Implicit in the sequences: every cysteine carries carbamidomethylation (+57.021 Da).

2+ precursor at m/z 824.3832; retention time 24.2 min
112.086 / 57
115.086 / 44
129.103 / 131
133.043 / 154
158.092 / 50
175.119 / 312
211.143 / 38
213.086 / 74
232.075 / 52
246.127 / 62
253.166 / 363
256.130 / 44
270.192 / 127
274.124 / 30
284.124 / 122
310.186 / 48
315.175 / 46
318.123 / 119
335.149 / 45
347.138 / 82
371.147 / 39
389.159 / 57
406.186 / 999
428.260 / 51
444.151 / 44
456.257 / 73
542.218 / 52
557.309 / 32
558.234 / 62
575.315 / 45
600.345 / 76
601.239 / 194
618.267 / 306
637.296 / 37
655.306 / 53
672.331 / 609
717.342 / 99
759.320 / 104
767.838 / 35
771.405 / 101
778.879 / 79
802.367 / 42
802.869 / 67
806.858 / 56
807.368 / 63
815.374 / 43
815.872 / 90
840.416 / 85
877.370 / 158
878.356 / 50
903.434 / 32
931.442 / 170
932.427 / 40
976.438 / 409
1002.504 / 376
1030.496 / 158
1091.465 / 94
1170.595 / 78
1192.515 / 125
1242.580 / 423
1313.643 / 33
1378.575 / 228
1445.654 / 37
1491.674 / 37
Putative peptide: LRGETDVCVPDACR, 99%
Monoisotopic mass: 1646.7505 Da; Error: +0.8 ppm; Matched intensity: 81%; Order taken from the database: G3-E4, P10-D11
Explained peaks: 112.086 (immonium R-NH3), 133.043 (immonium C(cam)), 158.092 (y1-NH3), 175.119 (y1), 213.086 (int(PD)), 232.075 (int(AC)), 253.166 (b2-NH3), 270.192 (b2), 284.124 (int(PDA)), 310.186 (b3-NH3), 318.123 (y2-NH3), 335.149 (y2), 389.159 (y3-NH3), 406.186 (y3), 428.260 (a4), 456.257 (b4), 557.309 (b5), 601.239 (y5-NH3), 618.267 (y5), 655.306 (b6-NH3), 672.331 (b6), 717.342 (y6), 759.320 (y13-NH3++), 767.838 (y13++), 771.405 (b7), 815.374 (precursor-H2O++), 815.872 (precursor-NH3++), 877.370 (y7), 903.434 (a8), 931.442 (b8), 976.438 (y8), 1002.504 (a9), 1030.496 (b9), 1091.465 (y9), 1192.515 (y10), 1242.580 (b11), 1378.575 (y12)

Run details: Sample conditions: run type: standard. Fragment ions were generated by HCD. These are synthetic peptides, not a digest.